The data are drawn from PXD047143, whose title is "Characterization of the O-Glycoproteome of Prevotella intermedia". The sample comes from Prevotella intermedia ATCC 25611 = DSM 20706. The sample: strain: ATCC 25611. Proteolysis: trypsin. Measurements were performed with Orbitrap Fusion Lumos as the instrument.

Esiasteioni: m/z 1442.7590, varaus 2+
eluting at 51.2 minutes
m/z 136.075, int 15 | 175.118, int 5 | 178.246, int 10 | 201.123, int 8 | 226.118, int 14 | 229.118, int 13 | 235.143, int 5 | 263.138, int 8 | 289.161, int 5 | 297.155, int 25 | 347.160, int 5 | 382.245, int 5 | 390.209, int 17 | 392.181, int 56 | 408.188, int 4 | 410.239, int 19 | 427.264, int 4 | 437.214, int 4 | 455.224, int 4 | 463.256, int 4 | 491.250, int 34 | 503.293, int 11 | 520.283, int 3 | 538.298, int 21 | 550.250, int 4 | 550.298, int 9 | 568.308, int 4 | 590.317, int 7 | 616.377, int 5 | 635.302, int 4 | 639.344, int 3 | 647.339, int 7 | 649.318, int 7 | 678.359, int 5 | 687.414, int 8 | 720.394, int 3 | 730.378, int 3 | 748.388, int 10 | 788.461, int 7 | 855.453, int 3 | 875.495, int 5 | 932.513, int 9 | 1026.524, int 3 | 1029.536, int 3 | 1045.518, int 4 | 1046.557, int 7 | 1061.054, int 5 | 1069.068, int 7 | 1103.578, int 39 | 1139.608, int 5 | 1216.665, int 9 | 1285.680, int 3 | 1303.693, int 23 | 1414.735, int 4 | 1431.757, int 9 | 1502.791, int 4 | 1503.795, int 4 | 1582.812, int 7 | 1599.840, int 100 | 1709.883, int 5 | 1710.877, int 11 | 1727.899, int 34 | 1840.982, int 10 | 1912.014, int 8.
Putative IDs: {"DIYVVGTPQAIQPAQSIGNGSTALLTNR": 0.99}
Elemental formula: C125H206N36O42; Calculated mass: 2883.5090 Da; Error: -1.9 ppm; Share of listed intensity explained: 88%; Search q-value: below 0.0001; Measured neutral mass: 2883.503 Da; Stretches of unproven order: D1-I2, P8-Q9
Peak annotations: y1 (175.118) | y2 (289.161) | y3 (390.209) | y4 (503.293) | y5 (616.377) | y6 (687.414) | y7 (788.461) | y8 (875.495) | y9 (932.513) | y10 (1046.557) | y11 (1103.578) | y12 (1216.665) | y13 (1303.693) | y14 (1431.757) | y15 (1502.791) | y16 (1599.840) | y17 (1727.899) | y18 (1840.982) | y19 (1912.014) | y21²⁺ (1069.068) | b2 (229.118) | b3 (392.181) | b4 (491.250) | b5 (590.317) | b6 (647.339) | b7 (748.388) | b12 (1285.680) | y10-NH3 (1029.536) | y14-NH3 (1414.735) | y16-NH3 (1582.812) | y17-H2O (1709.883) | y17-NH3 (1710.877) | y17-H2O²⁺ (855.453) | b7-H2O (730.378) | b10-H2O (1026.524) | b11-H2O (1139.608) | a2 (201.123) | a4 (463.256) | a7 (720.394) | int(PQ) (226.118) | int(YV-CO) (235.143) | int(YV) (263.138) | int(PQA) (297.155) | int(PQAI) (410.239) | int(PQAIQ) (538.298) | imm. Y (136.075) | y15 isotope (1503.795)